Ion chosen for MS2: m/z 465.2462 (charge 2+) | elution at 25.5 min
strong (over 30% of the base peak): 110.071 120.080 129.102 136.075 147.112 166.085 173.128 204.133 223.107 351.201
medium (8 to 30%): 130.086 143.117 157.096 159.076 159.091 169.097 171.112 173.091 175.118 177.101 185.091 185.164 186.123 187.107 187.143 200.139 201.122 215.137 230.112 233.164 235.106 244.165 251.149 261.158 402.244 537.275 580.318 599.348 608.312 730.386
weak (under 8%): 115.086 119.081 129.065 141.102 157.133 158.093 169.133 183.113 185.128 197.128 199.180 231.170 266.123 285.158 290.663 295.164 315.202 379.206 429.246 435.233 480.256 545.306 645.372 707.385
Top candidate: TQLHGAVGF
Match confidence: 0.99
Mods: none
Precursor mass error: +1.3 ppm
Matched intensity: 27%
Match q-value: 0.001
Stretches of unproven order: T1-Q2, L3-H4
Ion assignments:
- 110.07: H immonium
- 120.08: F immonium
- 166.09: y1
- 223.11: y2
- 230.11: b2
- 266.12: internal HGA
- 315.20: a3
- 379.21: internal QLH
- 480.26: b4
- 537.28: b5
- 580.32: a6
- 608.31: b6
- 707.39: b7

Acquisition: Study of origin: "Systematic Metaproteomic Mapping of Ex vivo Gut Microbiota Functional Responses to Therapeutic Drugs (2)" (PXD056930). Conditions of this sample: organism: human gut metagenome; material: feces (ex vivo cultured gut microbiota). Protease for the digest: trypsin. MS instrument: Orbitrap Exploris 480 | fragmentation: HCD.